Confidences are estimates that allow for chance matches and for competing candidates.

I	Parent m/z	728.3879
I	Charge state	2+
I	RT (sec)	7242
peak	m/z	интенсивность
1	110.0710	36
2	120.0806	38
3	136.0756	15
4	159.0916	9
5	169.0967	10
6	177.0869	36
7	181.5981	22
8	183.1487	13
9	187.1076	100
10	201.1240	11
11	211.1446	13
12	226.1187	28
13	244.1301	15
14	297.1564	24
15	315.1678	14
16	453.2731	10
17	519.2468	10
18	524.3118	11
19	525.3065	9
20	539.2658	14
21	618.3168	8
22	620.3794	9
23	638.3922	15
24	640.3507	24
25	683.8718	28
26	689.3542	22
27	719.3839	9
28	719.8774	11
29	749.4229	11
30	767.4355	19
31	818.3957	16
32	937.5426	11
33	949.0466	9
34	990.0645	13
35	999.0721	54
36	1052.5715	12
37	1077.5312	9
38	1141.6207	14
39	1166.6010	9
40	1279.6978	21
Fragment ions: 177.09 (y2+ +SA), 519.25 (y5+ +DNL), 618.32 (y6+ +V), 689.35 (y7+ +A), 818.40 (y8+ +E), 1141.62 (y11+ +PLL), 244.13 (b3+ +AAT), 315.17 (b4+ +A), 525.31 (b6+ +PL), 638.39 (b7+ +L), 767.44 (b8+ +E), 937.54 (b10+ +AV), 1052.57 (b11+ +D), 1279.70 (b13+ +NL), 226.12 (b3-H2O+), 297.16 (b4-H2O+), 620.38 (b7-H2O+), 749.42 (b8-H2O+), 719.38 (prec-H2O++), 719.88 (prec-NH3++), 169.10 (int. AP), 183.15 (int. PL-CO), 201.12 (int. LS), 211.14 (int. PL), 453.27 (int. PLLE), 524.31 (int. PLLEA)
Proposed peptide: AATAPLLEAVDNLSA
Estimated confidence: 0.99
Other possibilities: none found
Modifications: none; Mass error: -0.3 ppm; Backbone bonds with an ion: 9 of 14; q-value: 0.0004; Protein: Talin-1 (TLN1, Q9Y490); Protein positions: 1560-1574; Neutral mass: 1454.761 Da; Order not fixed by the main ion series: A1-T3, P5-L6, N12-L13, S14-A15

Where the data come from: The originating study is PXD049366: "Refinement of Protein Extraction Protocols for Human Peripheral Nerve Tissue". Species sampled: Homo sapiens. Recorded for this sample: material: sural nerve tissue, fresh frozen; extract: RIPA buffer then 8 M urea, Bullet Blender; dose: 10000 µg tissue. Digestion: trypsin. Mass spectrometer Orbitrap Eclipse, fragmentation HCD.